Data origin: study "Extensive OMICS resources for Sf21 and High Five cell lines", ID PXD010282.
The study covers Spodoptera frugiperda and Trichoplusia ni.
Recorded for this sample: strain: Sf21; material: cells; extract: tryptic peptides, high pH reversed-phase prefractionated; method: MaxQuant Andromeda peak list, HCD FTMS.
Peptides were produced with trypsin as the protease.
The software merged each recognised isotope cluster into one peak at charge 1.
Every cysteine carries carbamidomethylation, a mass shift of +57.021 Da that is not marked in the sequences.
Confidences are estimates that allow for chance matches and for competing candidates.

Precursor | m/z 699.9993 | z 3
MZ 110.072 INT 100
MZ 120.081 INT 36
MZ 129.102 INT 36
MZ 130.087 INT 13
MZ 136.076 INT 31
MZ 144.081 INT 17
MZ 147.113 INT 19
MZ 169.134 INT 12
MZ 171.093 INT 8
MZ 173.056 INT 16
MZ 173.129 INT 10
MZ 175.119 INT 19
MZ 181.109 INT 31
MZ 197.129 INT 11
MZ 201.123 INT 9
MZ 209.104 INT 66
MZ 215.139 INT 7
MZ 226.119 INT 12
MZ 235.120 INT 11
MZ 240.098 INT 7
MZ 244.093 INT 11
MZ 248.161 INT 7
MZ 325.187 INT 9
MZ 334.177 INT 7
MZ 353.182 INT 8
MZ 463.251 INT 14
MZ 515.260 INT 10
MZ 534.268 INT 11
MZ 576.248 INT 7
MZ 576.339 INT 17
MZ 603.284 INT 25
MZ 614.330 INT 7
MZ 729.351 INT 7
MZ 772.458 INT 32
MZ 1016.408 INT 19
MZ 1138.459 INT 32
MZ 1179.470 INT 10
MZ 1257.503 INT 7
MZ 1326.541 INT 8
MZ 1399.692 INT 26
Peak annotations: 147.113: y1, 248.161: y2, 463.251: y5, 576.339: y6, 772.458: y8, 209.104: b2, 534.268: b5, 1016.408: b9, 1179.470: b10, 1326.541: b11, 129.102: y1-H2O, 130.087: y1-NH3, 181.109: a2, 169.134: internal-PV-CO, 197.129: internal-PV, 110.072: imm. H, 120.081: imm. F, 136.076: imm. Y
First choice: HAPDIHN[+0.9840]DDYFPVLGASTK (prob. 90%)
Modifications: deamidation on N7 | Elemental formula: C94H136N24O31 | Calculated mass: 2096.9803 Da | Precursor mass error: -2.0 ppm | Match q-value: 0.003 | Source protein: Protein CDV3 homolog (LOC118279945, A0A2H1W611) | Order taken from the database: H1-A2, P3-I5, H6-D9, P12-V13, G15-S17